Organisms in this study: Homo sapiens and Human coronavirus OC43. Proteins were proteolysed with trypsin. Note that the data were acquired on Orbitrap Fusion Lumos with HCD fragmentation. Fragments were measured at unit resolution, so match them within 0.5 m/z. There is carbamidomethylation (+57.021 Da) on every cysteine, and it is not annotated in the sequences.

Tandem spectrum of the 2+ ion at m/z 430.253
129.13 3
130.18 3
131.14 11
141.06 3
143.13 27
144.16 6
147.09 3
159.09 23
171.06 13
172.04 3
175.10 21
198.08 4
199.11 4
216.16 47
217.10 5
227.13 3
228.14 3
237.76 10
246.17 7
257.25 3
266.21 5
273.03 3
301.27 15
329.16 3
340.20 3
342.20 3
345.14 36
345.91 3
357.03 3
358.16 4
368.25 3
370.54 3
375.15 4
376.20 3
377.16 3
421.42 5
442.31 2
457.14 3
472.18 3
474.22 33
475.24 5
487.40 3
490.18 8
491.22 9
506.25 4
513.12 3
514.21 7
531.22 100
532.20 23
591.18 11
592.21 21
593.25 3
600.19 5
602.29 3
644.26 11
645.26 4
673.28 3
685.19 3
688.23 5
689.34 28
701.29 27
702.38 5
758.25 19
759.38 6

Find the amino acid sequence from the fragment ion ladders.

Precursor at m/z 430.253 and 2+, hence neutral mass 858.491 Da.

y series from the C-terminal end, starting value H2O + H+ (19.018):
y1 175.10: +156.08 = R
y2 246.17: +71.07 = A
y3 345.14: +98.97 = V
y4 474.22: +129.08 = E
y5 602.29: +128.07 = K/Q
y6 701.29: +99.00 = V
y7 758.25: +56.96 = G
What remains between the final y ion and the whole peptide (MH+)? 101.25 = T

TGVKEVAR, calculated mass 858.492 Da, is the peptide that was matched. Caveat: nothing in these steps tells K from Q.

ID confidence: 99%
Peak identities: y3 (345.14); y4 (474.22); y6 (701.29); b2 (159.09); y1 (175.10); y7 (758.25); a2 (131.14); y4++ (237.76); y2 (246.17); y7 iso1 (759.38); y6 iso1 (702.38); y4 iso1 (475.24); b4-H2O (368.25); y2-H2O (228.14); b2-H2O (141.06); y5 (602.29)